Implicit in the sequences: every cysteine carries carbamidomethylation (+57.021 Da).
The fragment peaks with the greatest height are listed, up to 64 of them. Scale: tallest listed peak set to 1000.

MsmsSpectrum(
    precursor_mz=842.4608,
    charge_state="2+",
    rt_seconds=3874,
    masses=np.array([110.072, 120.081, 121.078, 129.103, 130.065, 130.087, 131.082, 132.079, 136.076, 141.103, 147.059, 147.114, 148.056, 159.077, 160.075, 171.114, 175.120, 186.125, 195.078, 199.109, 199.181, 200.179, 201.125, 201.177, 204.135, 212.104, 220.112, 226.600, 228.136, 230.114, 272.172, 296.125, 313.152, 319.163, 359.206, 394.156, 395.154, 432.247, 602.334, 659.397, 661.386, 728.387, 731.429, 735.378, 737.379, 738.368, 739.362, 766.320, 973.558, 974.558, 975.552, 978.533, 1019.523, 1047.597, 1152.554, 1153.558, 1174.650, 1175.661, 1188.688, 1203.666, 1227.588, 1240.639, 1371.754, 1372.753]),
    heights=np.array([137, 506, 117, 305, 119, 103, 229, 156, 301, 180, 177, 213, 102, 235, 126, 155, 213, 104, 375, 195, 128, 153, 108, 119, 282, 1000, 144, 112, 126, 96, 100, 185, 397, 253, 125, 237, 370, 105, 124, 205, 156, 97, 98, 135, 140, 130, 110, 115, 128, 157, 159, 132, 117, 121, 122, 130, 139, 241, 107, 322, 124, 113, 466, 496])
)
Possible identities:
1) NPTPAPTEALFLLN[Deamidated]GK (highly likely, 90%)
Elemental formula: C77H122N18O24
Calculated mass: 1682.8879 Da
Explained intensity: 43%
Bond coverage: 7 of 15
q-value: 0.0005
Neutral mass: 1682.907 Da
Order taken from the database: N1-P2, P4-A5, P6-L12
Fragment assignments: 120.081 -> immonium F, 129.103 -> y1-H2O, 130.087 -> y1-NH3, 147.114 -> y1, 186.125 -> y2-H2O, 195.078 -> b2-NH3, 204.135 -> y2, 212.104 -> b2, 296.125 -> b3-NH3, 313.152 -> b3, 319.163 -> y3, 432.247 -> y4, 602.334 -> y11++, 728.387 -> y14-NH3++, 1203.666 -> y11, 1371.754 -> y13, 1372.753 -> y13 isotope

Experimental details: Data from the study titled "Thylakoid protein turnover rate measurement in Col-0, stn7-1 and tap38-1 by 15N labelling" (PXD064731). Sample from Arabidopsis thaliana. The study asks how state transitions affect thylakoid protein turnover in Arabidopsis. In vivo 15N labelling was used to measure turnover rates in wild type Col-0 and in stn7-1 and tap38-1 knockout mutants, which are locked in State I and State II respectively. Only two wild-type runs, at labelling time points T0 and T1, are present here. Recorded for this sample: strain: Col-0; genotype: wild type; treatment: 15N metabolic labelling. Digestion was done with trypsin. Instrument: Orbitrap Exploris 240, HCD.